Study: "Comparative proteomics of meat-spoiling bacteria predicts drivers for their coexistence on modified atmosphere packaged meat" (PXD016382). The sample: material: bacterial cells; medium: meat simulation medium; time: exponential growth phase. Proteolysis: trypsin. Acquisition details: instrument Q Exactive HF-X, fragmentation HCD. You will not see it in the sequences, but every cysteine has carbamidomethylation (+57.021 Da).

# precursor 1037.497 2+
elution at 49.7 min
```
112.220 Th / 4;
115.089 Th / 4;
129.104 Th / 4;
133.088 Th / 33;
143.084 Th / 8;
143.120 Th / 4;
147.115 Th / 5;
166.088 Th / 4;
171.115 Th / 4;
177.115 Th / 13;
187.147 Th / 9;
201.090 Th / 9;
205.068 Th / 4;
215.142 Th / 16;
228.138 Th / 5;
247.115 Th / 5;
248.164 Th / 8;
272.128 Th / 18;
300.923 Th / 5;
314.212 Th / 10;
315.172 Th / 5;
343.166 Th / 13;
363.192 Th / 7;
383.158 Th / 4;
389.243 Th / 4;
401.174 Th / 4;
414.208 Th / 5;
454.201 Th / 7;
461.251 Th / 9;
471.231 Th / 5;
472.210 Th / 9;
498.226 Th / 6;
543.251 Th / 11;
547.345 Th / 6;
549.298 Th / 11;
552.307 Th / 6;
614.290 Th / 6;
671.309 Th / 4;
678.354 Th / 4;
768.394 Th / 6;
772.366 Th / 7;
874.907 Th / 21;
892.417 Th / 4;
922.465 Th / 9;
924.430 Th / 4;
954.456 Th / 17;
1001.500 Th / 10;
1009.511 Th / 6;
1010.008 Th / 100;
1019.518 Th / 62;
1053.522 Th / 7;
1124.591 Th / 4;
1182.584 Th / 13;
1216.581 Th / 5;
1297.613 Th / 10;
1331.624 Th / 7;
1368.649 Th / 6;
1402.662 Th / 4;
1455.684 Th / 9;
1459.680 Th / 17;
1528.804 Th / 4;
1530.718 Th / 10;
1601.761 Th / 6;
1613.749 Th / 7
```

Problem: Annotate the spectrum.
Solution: 147.115: y1 +K, 248.164: y2 +T, 363.192: y3 +D, 549.298: y5 +SV, 922.465: y8 +PFE, 1019.518: y9 +P, 1182.584: y10 +Y, 1297.613: y11 +D, 1368.649: y12 +A, 1455.684: y13 +S, 1613.749: y15 +GT, 215.142: b2 +TL, 314.212: b3 +V, 461.251: b4 +M[Oxidation], 892.417: b9, 129.104: y1-H2O, 1001.500: y9-H2O, 187.147: a2, 471.231: internal-PPFE

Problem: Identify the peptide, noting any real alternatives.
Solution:
- TLVM[Oxidation]GTSADYPPFESVDTK (prob. 0.90)
Likely also present: AAEAEAAGADYVGESEYLEK (2+), giving 143.084: b2, 272.128: b3, 343.166: b4, 389.243: y3, 472.210: b5, 543.251: b6, 552.307: y4, 614.290: b7, 671.309: b8, 954.456: y8, 1053.522: y9, 1331.624: y11, 1402.662: y12, 1459.680: y13, 1530.718: y14, 1601.761: y15